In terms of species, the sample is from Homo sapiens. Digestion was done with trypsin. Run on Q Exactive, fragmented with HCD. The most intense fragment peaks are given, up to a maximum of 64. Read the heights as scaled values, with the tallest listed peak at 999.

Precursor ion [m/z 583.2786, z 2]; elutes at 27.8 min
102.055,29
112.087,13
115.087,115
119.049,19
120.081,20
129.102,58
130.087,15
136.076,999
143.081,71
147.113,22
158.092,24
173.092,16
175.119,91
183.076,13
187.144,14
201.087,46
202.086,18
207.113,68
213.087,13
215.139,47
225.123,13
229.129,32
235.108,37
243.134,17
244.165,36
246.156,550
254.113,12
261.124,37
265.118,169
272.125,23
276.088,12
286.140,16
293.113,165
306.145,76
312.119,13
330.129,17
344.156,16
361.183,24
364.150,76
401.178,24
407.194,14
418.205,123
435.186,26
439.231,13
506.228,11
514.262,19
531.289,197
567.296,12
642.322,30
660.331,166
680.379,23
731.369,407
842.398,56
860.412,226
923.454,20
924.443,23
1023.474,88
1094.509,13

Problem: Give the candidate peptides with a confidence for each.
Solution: AAYEAELGDAR
Match probability: 0.99

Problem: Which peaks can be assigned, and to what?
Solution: 102.055 = immonium E; 112.087 = immonium R-NH3; 115.087 = a2; 136.076 = immonium Y; 143.081 = b2; 158.092 = y1-NH3; 173.092 = internal-EA-CO; 175.119 = y1; 183.076 = internal-EA-H2O; 201.087 = internal-EA; 207.113 = internal-AY-CO; 215.139 = internal-EL-CO; 225.123 = internal-EL-H2O; 229.129 = y2-NH3; 235.108 = internal-AY; 243.134 = internal-EL; 246.156 = y2; 265.118 = internal-YE-CO; 286.140 = internal-LGD; 293.113 = internal-YE; 306.145 = b3; 312.119 = internal-EAE-H2O; 330.129 = internal-EAE; 344.156 = y3-NH3; 361.183 = y3; 364.150 = internal-AYE; 401.178 = y4-NH3; 407.194 = a4; 418.205 = y4; 435.186 = b4; 506.228 = b5; 514.262 = y5-NH3; 531.289 = y5; 642.322 = y6-H2O; 660.331 = y6; 731.369 = y7; 842.398 = y8-H2O; 860.412 = y8; 1023.474 = y9; 1094.509 = y10

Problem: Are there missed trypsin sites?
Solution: It has none.